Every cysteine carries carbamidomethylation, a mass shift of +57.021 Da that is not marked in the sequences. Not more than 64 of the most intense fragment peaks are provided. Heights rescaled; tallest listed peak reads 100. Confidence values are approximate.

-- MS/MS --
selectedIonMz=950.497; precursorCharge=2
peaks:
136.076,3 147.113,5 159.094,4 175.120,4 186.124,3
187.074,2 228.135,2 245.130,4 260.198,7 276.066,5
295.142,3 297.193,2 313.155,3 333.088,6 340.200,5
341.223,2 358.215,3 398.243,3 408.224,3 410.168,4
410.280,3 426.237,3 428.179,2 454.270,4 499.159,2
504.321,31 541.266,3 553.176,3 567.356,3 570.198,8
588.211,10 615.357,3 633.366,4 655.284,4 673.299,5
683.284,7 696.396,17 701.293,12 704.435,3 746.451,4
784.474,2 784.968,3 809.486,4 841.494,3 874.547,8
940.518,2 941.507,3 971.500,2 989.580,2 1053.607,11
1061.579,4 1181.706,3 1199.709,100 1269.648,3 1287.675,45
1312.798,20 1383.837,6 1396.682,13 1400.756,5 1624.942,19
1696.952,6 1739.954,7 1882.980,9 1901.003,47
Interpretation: CDGPSALPLDKLEPFLK [confident]
Elemental formula: C86H138N20O26S | Calculated monoisotopic mass: 1898.9812 Da | Share of listed intensity explained: 62% | Measured neutral mass: 1898.979 Da | Residues whose order the peaks leave open: P4-S5, P8-L9, P14-F15
What each peak is: y1 (147.113), internal PF (245.130), y2 (260.198), b2 (276.066), internal GPSA (313.155), b3 (333.088), internal PFL (358.215), internal PLDK (454.270), b5-H2O (499.159), y4 (504.321), internal PLDKL (567.356), b6-H2O (570.198), b6 (588.211), y5-H2O (615.357), y5 (633.366), a7 (673.299), b7-H2O (683.284), internal PLDKLE (696.396), b7 (701.293), y6 (746.451), y14++ (784.474), y14++ M+1 (784.968), y7 (874.547), prec-H2O++ (941.507), y8 (989.580), y10-H2O (1181.706), y10 (1199.709), y11 (1312.798), y12 (1383.837), b13 (1396.682), y15 (1624.942), y16 (1739.954)

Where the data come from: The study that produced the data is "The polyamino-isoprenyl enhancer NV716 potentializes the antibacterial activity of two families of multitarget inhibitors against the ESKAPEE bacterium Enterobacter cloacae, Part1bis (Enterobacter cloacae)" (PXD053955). Sample species: Enterobacter cloacae. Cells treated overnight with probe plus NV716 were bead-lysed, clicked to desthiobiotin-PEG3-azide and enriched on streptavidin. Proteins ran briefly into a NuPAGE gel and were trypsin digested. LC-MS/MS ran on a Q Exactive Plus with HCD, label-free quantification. Sample details: strain: ATCC 23355; material: cell lysate; extract: streptavidin enrichment of click-labelled proteins. The digesting enzyme was trypsin. Instrument used: Q Exactive Plus. Peaks come from MaxQuant's processed lists, in which most multiply charged fragments are given as 1+.